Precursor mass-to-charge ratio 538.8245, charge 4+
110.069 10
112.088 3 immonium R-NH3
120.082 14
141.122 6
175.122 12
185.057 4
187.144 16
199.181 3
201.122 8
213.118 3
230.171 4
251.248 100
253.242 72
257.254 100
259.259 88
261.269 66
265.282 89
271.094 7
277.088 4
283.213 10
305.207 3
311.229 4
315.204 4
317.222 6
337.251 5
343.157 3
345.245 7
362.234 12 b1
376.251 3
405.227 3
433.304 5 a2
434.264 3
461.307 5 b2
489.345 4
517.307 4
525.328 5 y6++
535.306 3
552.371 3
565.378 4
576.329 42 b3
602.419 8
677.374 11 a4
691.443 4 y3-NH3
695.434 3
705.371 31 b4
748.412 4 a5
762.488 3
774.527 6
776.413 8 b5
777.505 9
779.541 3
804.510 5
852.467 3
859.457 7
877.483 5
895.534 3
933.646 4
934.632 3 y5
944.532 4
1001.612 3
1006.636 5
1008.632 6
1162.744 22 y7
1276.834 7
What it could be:
1) (tmtpro)-GVDEATIIDILTK(tmtpro)R, 0.99
PTMs: a TMTpro tag on the N-terminus and a TMTpro tag on K13; Calculated mass: 2151.2760 Da; Intensity explained: 17%; Bond coverage: 8 of 13; Residues the ladder does not order: T6-I7, I10-R14

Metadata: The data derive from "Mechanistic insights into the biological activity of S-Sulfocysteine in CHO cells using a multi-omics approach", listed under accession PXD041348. Origin (species): Cricetulus griseus. Experimental condition: run type: fraction series; strain: CHO-K1 GS; material: cells; extract: tryptic peptides, high pH reversed-phase fraction; fraction: fraction 4. The proteins had been digested by trypsin. Data acquired on timsTOF Pro.